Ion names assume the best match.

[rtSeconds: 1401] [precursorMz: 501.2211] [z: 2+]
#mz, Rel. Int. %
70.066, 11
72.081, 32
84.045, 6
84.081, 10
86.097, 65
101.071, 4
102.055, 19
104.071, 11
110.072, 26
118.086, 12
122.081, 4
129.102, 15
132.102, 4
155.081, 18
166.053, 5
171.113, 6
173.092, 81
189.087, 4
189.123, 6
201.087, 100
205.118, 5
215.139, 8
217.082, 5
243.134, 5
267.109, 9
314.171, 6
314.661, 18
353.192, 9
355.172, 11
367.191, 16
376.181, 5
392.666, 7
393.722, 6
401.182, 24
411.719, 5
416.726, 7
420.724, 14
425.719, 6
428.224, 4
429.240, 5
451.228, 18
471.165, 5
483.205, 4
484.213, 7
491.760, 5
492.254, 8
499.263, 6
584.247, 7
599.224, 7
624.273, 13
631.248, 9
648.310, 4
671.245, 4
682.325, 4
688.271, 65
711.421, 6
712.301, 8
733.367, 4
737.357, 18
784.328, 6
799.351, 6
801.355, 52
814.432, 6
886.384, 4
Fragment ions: 355.172 is y3 | 484.213 is y4 | 631.248 is y5 | 688.271 is y6 | 801.355 is y7 | 401.182 is y7^2 | 201.087 is b2 | 314.171 is b3 | 784.328 is b7 | 392.666 is b7^2 | 624.273 is y6-CH4SO | 671.245 is y6-NH3 | 737.357 is y7-CH4SO | 173.092 is a2 | 171.113 is int. LG | 215.139 is int. EL-CO | 243.134 is int. EL | 267.109 is int. EH | 471.165 is int. GM[Oxidation]EH | 84.045 is Imm-E-H2O | 86.097 is Imm-L/I | 101.071 is Imm-Q | 102.055 is Imm-E | 110.072 is Imm-H
Peptide: AELGM[Oxidation]EHQA - secure
Modifications: oxidation on M5
Formula: C40H64N12O16S
Calculated monoisotopic mass: 1000.4284 Da
Intensity explained: 62%
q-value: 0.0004
From protein: Phenylalanine--tRNA ligase alpha subunit (FARSA, Q9Y285)
Position in protein: 28-36
Measured neutral mass: 1000.428 Da

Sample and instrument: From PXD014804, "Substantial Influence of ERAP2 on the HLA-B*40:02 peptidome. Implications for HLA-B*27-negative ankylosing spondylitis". Sample from Homo sapiens. No digest: the peptides were measured without adding a protease. Acquisition: HCD on Q Exactive.